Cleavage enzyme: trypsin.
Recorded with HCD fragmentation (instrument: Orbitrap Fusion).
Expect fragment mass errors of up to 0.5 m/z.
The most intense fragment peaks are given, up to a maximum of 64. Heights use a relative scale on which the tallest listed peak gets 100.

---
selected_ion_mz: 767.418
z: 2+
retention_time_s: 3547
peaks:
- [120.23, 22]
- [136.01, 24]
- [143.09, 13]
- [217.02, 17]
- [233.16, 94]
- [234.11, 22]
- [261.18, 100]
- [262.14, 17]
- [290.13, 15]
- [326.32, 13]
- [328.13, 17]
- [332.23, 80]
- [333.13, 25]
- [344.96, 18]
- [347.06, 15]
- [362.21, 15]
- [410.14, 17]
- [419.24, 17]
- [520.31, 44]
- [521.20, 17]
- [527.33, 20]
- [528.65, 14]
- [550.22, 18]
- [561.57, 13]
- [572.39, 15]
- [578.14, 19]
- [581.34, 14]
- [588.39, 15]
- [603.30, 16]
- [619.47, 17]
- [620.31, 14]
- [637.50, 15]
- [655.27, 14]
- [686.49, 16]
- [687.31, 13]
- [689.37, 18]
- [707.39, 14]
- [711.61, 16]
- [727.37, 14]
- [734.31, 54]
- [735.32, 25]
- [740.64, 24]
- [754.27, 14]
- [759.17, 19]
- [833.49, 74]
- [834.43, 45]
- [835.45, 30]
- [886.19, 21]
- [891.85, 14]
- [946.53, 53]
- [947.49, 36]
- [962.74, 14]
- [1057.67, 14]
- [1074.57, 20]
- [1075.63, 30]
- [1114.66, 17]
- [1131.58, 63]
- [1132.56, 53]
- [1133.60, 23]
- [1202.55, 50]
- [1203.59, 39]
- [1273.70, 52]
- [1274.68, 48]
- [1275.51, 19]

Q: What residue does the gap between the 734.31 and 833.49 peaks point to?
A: That is a gap of 99.18, so it matches valine (V) (residue mass 99.07).

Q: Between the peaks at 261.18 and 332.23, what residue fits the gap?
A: It works out to 71.05, which fits alanine (A) (residue mass 71.04).

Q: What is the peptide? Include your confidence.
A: IFAAGQLVDVTGQSK
Confidence: 99%
Competing matches: n/a

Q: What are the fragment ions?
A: 234.11: y2, 362.21: y3, 419.24: y4, 520.31: y5, 619.47: y6, 734.31: y7, 833.49: y8, 946.53: y9, 1074.57: y10, 1131.58: y11, 1202.55: y12, 1273.70: y13, 637.50: y13^2, 261.18: b2, 332.23: b3, 588.39: b6, 233.16: a2, 120.23: imm. F, 521.20: y5+i, 735.32: y7+i, 834.43: y8+i, 947.49: y9+i, 1132.56: y11+i, 1203.59: y12+i, 1274.68: y13+i

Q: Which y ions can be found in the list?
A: y2, y3, y4, y5, y6, y7, y8, y9, y10, y11, y12 and y13.

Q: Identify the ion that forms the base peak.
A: That's b2 at m/z 261.18, in other words the first 2 residues (IF), charge 1+.

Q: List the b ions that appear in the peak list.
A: b2, b3 and b6.